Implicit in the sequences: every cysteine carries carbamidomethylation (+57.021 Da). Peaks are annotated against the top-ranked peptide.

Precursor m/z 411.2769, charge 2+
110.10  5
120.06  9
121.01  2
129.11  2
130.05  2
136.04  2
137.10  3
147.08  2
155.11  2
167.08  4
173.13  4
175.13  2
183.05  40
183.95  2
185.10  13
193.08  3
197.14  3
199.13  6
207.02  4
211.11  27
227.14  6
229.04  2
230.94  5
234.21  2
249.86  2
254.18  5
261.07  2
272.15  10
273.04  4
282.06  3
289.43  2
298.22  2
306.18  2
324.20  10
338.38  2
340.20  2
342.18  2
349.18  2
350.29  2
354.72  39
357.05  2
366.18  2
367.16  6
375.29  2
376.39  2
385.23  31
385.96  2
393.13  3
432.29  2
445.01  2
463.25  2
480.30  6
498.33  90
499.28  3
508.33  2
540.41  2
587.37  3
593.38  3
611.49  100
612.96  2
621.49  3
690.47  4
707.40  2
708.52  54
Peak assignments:
mz,ion
167.08,y1-H2O
183.05,a2
185.10,y1
193.08,b2-H2O
211.11,b2
254.18,y2-H2O
272.15,y2
324.20,b3
354.72,y6++
367.16,y3-H2O
385.23,y3
480.30,y4-H2O
498.33,y4
499.28,y4 isotope
593.38,y5-H2O
611.49,y5
690.47,y6-H2O
708.52,y6
Matches:
1. LPLLLSR[+10.0083], 0.99
Formula: C32[13C]6H70N6[15N]4O9
Precursor mass error: -2.1 ppm
Intensity explained: 79%
Bond coverage: 6 of 6
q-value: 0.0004
Stretches of unproven order: none

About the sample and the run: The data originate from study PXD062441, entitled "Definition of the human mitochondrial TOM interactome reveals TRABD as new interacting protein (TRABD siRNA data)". The specimen is from Homo sapiens. The study maps the human mitochondrial TOM complex interactome and identifies TRABD as a new interactor. In this dataset, HEK293 cells were treated with TRABD siRNA or non-targeting siRNA, SILAC labelled, and lysates were mixed to measure the effect of TRABD knockdown on the cellular proteome, in four biological replicates with a label switch. Conditions of this sample: strain: HEK293 Flp-In T-REx; material: whole cell lysate; medium: SILAC DMEM high glucose with 10% dialyzed FBS; time: 72 h after siRNA transfection; silac mix: TRABD siRNA versus non-targeting siRNA. Digestion was done with trypsin. Peptides were fragmented with HCD and the spectra were recorded on Orbitrap Ascend. Expect fragment mass errors of up to 0.5 m/z.